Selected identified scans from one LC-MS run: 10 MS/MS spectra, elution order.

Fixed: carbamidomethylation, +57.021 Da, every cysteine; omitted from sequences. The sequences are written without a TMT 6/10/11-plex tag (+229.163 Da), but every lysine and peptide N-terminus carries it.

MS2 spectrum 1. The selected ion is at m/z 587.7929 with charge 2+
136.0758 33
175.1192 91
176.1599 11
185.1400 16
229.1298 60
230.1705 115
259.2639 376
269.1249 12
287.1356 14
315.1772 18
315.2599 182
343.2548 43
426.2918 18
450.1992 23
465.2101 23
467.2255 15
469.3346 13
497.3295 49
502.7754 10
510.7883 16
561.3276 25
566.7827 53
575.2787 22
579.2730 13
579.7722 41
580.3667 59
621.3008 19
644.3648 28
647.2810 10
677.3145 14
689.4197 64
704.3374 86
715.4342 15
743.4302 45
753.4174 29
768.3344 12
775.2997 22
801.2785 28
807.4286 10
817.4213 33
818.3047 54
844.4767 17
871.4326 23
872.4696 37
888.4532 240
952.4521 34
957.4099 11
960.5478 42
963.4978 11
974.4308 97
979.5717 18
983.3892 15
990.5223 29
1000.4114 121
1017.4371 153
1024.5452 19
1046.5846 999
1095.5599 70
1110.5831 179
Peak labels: y_1 = 175.1192 | y_3 = 467.2255 | b_1 = 343.2548 | b_3 = 561.3276 | b_5 = 871.4326 | y_2-NH3 = 287.1356 | y_3-NH3 = 450.1992 | y_5-CH4SO = 621.3008 | y_6-CH4SO = 768.3344 | b_2-CH4SO = 426.2918 | b_3-CH4SO = 497.3295 | b_4-CH4SO = 644.3648 | b_5-CH4SO = 807.4286 | a_1 = 315.2599 | immonium Y = 136.0758 | tag ion = 230.1705
Shortlist:
  IM(+15.99)AM(+15.99)YER: strong

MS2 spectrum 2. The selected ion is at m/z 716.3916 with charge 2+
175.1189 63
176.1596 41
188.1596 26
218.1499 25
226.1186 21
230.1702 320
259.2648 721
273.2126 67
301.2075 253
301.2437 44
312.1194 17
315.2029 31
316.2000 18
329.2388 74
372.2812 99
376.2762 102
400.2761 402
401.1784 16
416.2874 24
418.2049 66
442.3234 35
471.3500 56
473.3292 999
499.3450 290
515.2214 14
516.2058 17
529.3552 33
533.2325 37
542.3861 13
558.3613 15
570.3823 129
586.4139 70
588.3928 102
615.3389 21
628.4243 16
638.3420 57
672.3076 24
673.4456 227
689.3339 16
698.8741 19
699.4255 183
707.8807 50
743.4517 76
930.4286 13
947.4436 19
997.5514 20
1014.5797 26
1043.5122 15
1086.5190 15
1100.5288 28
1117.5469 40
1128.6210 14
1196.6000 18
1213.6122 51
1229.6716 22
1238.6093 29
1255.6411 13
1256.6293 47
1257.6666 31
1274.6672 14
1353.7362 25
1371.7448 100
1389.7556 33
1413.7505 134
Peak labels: y_1 = 175.1189 | y_3 = 418.2049 | y_4 = 533.2325 | y_5 = 689.3339 | b_1 = 329.2388 | b_2 = 442.3234 | b_3 = 529.3552 | b_4 = 628.4243 | b_5 = 743.4517 | b_7 = 1014.5797 | b_8 = 1128.6210 | b_9 = 1257.6666 | y_3-NH3 = 401.1784 | y_4-H2O = 515.2214 | y_4-NH3 = 516.2058 | y_5-NH3 = 672.3076 | y_9-NH3 = 1086.5190 | b_7-NH3 = 997.5514 | a_1 = 301.2437 | a_9 = 1229.6716 | p-NH3²⁺ = 707.8807 | tag ion = 230.1702
Shortlist:
  VLSVDRDNER: strong

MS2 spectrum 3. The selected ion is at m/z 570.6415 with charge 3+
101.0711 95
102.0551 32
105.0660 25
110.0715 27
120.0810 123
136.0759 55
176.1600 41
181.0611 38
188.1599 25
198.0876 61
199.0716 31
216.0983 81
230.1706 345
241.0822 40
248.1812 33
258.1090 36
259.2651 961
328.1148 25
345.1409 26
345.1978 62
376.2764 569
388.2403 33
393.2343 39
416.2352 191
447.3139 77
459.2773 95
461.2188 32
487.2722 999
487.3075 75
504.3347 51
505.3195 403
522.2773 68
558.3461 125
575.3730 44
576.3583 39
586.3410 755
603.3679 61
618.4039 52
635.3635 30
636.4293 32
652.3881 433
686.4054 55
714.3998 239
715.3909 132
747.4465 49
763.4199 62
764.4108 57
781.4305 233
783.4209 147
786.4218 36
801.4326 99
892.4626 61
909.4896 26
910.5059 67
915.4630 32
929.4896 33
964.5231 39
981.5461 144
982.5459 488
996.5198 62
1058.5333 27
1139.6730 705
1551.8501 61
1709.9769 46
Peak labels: y_1 = 376.2764 | y_2 = 505.3195 | y_3 = 652.3881 | y_4 = 781.4305 | y_5 = 909.4896 | y_6 = 996.5198 | b_1 = 345.1978 | b_2 = 416.2352 | b_3 = 487.2722 | b_4 = 586.3410 | b_5 = 714.3998 | b_6 = 801.4326 | b_7 = 929.4896 | b_8 = 1058.5333 | y_2-H2O = 487.3075 | y_3-NH3 = 635.3635 | y_4-H2O = 763.4199 | y_4-NH3 = 764.4108 | y_5-NH3 = 892.4626 | b_6-H2O = 783.4209 | a_2 = 388.2403 | a_3 = 459.2773 | a_4 = 558.3461 | a_5 = 686.4054 | QS-H2O internal = 198.0876 | QS internal = 216.0983 | QE internal = 258.1090 | SQE internal = 345.1409 | immonium Q = 101.0711 | immonium E = 102.0551 | immonium F = 120.0810 | tag ion = 230.1706
Shortlist:
  DAAVQSQEFEK: very strong

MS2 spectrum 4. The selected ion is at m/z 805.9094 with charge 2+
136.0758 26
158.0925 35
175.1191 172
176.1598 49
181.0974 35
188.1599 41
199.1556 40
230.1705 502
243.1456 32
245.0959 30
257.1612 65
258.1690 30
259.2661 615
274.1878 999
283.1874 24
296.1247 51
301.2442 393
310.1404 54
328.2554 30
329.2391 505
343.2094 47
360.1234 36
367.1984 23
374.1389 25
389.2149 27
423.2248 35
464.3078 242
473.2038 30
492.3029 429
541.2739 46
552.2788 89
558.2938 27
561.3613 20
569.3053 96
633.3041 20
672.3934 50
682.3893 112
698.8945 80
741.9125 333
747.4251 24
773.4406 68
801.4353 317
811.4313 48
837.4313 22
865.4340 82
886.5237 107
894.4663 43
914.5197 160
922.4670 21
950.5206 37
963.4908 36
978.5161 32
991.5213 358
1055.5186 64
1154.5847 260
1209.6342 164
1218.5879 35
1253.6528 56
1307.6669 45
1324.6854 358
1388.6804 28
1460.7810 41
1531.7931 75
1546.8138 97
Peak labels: y_1 = 175.1191 | y_2 = 274.1878 | y_3 = 389.2149 | y_5 = 633.3041 | b_1 = 329.2391 | b_2 = 492.3029 | b_5 = 865.4340 | b_6 = 978.5161 | y_1-NH3 = 158.0925 | y_2-NH3 = 257.1612 | y_5-CH4SO = 569.3053 | y_6-CH4SO = 682.3893 | y_7-CH4SO = 811.4313 | y_9-CH4SO = 1055.5186 | y_10-CH4SO = 1218.5879 | b_4-CH4SO = 672.3934 | b_5-CH4SO = 801.4353 | b_6-CH4SO = 914.5197 | a_1 = 301.2442 | a_2 = 464.3078 | a_3 = 561.3613 | a_6 = 950.5206 | PM(+15.99)D internal = 360.1234 | PM(+15.99)E internal = 374.1389 | IPM(+15.99)D internal = 473.2038 | immonium Y = 136.0758 | tag ion = 230.1705
Shortlist:
  VYPM(+15.99)EIPM(+15.99)DVR: very strong

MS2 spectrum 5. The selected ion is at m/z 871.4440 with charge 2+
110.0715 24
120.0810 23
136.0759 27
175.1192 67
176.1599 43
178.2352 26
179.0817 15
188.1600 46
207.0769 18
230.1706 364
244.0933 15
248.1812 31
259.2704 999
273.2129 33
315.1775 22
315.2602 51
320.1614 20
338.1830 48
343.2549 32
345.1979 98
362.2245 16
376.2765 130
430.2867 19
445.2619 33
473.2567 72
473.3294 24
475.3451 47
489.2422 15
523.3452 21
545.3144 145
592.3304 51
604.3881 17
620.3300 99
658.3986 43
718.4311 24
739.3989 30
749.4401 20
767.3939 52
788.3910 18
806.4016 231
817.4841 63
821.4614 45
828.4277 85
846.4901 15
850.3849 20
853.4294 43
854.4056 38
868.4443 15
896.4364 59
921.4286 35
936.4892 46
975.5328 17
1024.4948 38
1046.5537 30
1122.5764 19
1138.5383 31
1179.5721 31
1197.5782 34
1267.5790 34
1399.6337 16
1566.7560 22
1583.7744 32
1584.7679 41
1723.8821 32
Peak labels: y_1 = 175.1192 | y_8 = 806.4016 | y_9 = 921.4286 | y_11 = 1197.5782 | y_13 = 1399.6337 | b_1 = 343.2549 | b_2 = 430.2867 | b_3 = 545.3144 | b_4 = 658.3986 | b_5 = 821.4614 | b_6 = 936.4892 | b_9 = 1179.5721 | y_8-H2O = 788.3910 | a_1 = 315.2602 | GEG internal = 244.0933 | immonium Y = 136.0759 | tag ion = 230.1706
Shortlist:
  ISDIYDGEGITSSR: very strong
Likely also present: DQFFEQNEVK (2+, m/z 871.46): y_1 = 376.2765 | b_2 = 473.2567 | y_2 = 475.3451 | y_3 = 604.3881 | y_4 = 718.4311 | b_4 = 767.3939 | y_5 = 846.4901 | b_5 = 896.4364 | y_6 = 975.5328 | b_6 = 1024.4948 | b_7 = 1138.5383 | b_8 = 1267.5790

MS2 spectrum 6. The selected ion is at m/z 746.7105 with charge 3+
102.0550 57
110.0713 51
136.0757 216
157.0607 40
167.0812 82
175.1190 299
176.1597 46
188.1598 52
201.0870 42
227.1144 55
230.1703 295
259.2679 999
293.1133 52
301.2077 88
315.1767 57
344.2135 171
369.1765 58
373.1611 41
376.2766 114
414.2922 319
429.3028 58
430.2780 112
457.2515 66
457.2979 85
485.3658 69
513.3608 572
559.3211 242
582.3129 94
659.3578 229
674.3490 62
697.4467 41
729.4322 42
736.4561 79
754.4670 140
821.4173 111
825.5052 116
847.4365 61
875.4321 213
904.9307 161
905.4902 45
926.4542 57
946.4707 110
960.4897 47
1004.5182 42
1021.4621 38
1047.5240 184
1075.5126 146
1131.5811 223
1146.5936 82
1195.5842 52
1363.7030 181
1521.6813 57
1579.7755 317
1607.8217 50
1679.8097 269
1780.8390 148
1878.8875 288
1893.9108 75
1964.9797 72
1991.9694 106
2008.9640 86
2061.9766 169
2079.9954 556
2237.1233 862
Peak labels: y_1 = 175.1190 | y_4 = 430.2780 | y_5 = 559.3211 | y_6 = 674.3490 | y_7 = 821.4173 | y_10²⁺ = 582.3129 | y_12 = 1363.7030 | y_14 = 1579.7755 | b_1 = 344.2135 | b_2 = 457.2979 | b_4 = 659.3578 | b_6 = 875.4321 | b_7 = 946.4707 | b_8 = 1075.5126 | b_13 = 1679.8097 | b_14²⁺ = 904.9307 | y_8-NH3 = 960.4897 | y_9-NH3 = 1047.5240 | y_10-NH3 = 1146.5936 | a_2 = 429.3028 | a_6 = 847.4365 | immonium E = 102.0550 | tag ion = 230.1703
Shortlist:
  NISDSEAEVSRFDEAIAR: very strong

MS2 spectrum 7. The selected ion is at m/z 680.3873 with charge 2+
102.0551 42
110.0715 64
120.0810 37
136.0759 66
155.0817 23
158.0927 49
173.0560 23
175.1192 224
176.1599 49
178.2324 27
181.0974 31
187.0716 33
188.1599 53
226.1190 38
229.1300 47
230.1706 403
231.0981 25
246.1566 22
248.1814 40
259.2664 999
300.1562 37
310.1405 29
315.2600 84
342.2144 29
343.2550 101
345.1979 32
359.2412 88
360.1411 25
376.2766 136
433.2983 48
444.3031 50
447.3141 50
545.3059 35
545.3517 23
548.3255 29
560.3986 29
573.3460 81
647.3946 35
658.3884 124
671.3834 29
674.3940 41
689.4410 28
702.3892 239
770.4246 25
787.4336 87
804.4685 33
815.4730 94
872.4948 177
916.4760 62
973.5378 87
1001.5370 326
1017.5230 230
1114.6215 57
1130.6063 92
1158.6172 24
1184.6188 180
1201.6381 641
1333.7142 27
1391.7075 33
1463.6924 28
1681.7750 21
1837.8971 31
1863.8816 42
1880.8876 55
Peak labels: y_1 = 175.1192 | y_2 = 246.1566 | y_3 = 359.2412 | y_5 = 545.3059 | y_6 = 658.3884 | y_7 = 787.4336 | y_8 = 916.4760 | y_9 = 1017.5230 | b_1 = 343.2550 | b_2 = 444.3031 | b_3 = 573.3460 | b_4 = 702.3892 | b_5 = 815.4730 | b_6 = 872.4948 | b_7 = 1001.5370 | b_8 = 1114.6215 | y_1-NH3 = 158.0927 | y_2-NH3 = 229.1300 | y_3-NH3 = 342.2144 | a_1 = 315.2600 | a_3 = 545.3517 | a_4 = 674.3940 | a_7 = 973.5378 | p-H2O²⁺ = 671.3834 | ELG internal = 300.1562 | TEE internal = 360.1411 | immonium E = 102.0551 | tag ion = 230.1706
Shortlist:
  LTEELGELAR: very strong

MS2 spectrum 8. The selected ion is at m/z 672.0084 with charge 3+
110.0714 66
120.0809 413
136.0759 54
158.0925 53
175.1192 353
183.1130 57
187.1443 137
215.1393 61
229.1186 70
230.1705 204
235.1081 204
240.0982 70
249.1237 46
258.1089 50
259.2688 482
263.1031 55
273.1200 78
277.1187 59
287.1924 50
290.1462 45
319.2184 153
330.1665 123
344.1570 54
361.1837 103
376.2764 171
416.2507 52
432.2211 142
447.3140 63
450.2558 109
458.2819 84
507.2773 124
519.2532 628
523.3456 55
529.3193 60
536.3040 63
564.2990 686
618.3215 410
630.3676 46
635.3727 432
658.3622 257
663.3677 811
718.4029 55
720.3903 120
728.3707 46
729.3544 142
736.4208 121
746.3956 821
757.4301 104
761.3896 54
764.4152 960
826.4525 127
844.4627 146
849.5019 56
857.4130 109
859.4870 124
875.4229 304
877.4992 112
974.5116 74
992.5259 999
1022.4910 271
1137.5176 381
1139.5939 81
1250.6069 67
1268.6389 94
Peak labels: y_1 = 175.1192 | y_2 = 290.1462 | y_3 = 361.1837 | y_4 = 432.2211 | y_5 = 519.2532 | y_6 = 618.3215 | y_8 = 875.4229 | y_9 = 1022.4910 | y_10 = 1137.5176 | y_11 = 1250.6069 | b_1 = 287.1924 | b_2 = 450.2558 | b_3 = 507.2773 | b_4 = 564.2990 | b_5 = 663.3677 | b_6 = 764.4152 | b_7 = 877.4992 | b_8 = 992.5259 | b_9 = 1139.5939 | b_10 = 1268.6389 | y_1-NH3 = 158.0925 | y_2-NH3 = 273.1200 | y_3-NH3 = 344.1570 | y_7-H2O = 728.3707 | y_7-NH3 = 729.3544 | y_8-H2O = 857.4130 | b_7-H2O = 859.4870 | b_8-H2O = 974.5116 | a_4 = 536.3040 | a_5 = 635.3727 | a_6 = 736.4208 | a_7 = 849.5019 | TI-CO internal = 187.1443 | TI internal = 215.1393 | ID internal = 229.1186 | DF-CO internal = 235.1081 | EQ-H2O internal = 240.0982 | FE-CO internal = 249.1237 | EQ internal = 258.1089 | DF internal = 263.1031 | FE internal = 277.1187 | TID internal = 330.1665 | immonium F = 120.0809 | immonium Y = 136.0759 | tag ion = 230.1705
Shortlist:
  GYGGVTIDFEQVSAADR: very strong

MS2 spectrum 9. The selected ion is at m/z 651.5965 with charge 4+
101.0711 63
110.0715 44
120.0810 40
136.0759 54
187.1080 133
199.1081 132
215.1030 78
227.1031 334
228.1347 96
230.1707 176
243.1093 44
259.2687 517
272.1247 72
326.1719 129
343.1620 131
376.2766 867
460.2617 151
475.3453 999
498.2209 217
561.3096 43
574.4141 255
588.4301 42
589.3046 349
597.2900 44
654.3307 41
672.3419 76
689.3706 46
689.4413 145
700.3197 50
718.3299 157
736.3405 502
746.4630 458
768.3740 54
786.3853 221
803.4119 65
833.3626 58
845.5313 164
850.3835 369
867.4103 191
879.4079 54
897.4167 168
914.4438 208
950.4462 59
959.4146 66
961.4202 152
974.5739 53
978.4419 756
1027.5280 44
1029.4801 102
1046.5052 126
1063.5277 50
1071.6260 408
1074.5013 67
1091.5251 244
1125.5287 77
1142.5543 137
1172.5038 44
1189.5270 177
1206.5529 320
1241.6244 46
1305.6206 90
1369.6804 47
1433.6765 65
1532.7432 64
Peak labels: y_1 = 376.2766 | y_2 = 475.3453 | y_3 = 574.4141 | y_4 = 689.4413 | y_5 = 746.4630 | y_6 = 845.5313 | y_7 = 974.5739 | y_8 = 1071.6260 | b_2 = 460.2617 | b_3 = 589.3046 | b_4 = 736.3405 | b_5 = 850.3835 | b_6 = 978.4419 | b_7 = 1091.5251 | b_8 = 1206.5529 | b_9 = 1305.6206 | b_10 = 1433.6765 | b_11 = 1532.7432 | b_4-CH4SO = 672.3419 | b_4-H2O = 718.3299 | b_5-CH4SO = 786.3853 | b_5-NH3 = 833.3626 | b_6-CH4SO = 914.4438 | b_6-NH3 = 961.4202 | b_7-CH4SO = 1027.5280 | b_7-NH3 = 1074.5013 | b_8-CH4SO = 1142.5543 | b_8-NH3 = 1189.5270 | b_9-CH4SO = 1241.6244 | b_10-CH4SO = 1369.6804 | a_3 = 561.3096 | a_6 = 950.4462 | a_7 = 1063.5277 | DV-CO internal = 187.1080 | PE-CO internal = 199.1081 | DV internal = 215.1030 | PE internal = 227.1031 | VQ internal = 228.1347 | NQ internal = 243.1093 | VGD internal = 272.1247 | VPE internal = 326.1719 | DVQ internal = 343.1620 | PEVGD internal = 498.2209 | PEVGDV internal = 597.2900 | immonium Q = 101.0711 | tag ion = 230.1707
Shortlist:
  TEEM(+15.99)NQIDVQVPEVGDVVK: very strong

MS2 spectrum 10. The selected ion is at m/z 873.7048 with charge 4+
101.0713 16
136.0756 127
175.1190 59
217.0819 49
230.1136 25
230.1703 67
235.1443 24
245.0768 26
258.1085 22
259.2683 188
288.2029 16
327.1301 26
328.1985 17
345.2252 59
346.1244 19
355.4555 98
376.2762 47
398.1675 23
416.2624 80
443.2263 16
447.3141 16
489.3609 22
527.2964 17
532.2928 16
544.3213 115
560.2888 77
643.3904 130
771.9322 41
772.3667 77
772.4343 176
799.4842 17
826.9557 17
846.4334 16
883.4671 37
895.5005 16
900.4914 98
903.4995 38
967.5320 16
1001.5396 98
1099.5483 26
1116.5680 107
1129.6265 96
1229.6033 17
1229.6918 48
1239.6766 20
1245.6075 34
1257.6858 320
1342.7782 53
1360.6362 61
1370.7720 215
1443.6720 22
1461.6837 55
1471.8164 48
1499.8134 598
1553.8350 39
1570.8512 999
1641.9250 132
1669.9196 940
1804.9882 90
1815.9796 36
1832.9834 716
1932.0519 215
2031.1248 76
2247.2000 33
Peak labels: y_1 = 175.1190 | y_2 = 288.2029 | y_3 = 345.2252 | y_4 = 416.2624 | y_5 = 544.3213 | y_6 = 643.3904 | y_7 = 772.4343 | y_8 = 900.4914 | y_9 = 1001.5396 | y_10 = 1116.5680 | y_11 = 1245.6075 | y_12 = 1360.6362 | y_13 = 1461.6837 | b_3 = 560.2888 | b_5 = 772.3667 | b_6 = 1129.6265 | b_7 = 1257.6858 | b_8 = 1370.7720 | b_9 = 1499.8134 | b_10 = 1570.8512 | b_11 = 1669.9196 | b_12 = 1832.9834 | b_13 = 1932.0519 | b_14 = 2031.1248 | b_16 = 2247.2000 | y_3-NH3 = 328.1985 | y_5-NH3 = 527.2964 | y_8-NH3 = 883.4671 | y_10-NH3 = 1099.5483 | y_13-H2O = 1443.6720 | b_7-H2O = 1239.6766 | b_10-NH3 = 1553.8350 | b_11-NH3²⁺ = 826.9557 | a_3 = 532.2928 | a_7 = 1229.6918 | a_8 = 1342.7782 | a_9 = 1471.8164 | a_11 = 1641.9250 | a_12 = 1804.9882 | TD internal = 217.0819 | TQ internal = 230.1136 | DE internal = 245.0768 | QE internal = 258.1085 | TDE internal = 346.1244 | immonium Q = 101.0713 | immonium Y = 136.0756 | tag ion = 230.1703
Shortlist:
  SNEPDKQIEAVYVVTDEDTQEVQAGLR: very strong

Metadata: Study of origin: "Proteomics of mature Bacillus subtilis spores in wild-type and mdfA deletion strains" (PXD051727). Organism(s): Bacillus subtilis PY79. The sample: strain: PY79; material: mature spores; extract: high pH reversed-phase peptide fraction; fraction: 2. Protease used: trypsin. Data were collected on Orbitrap Fusion.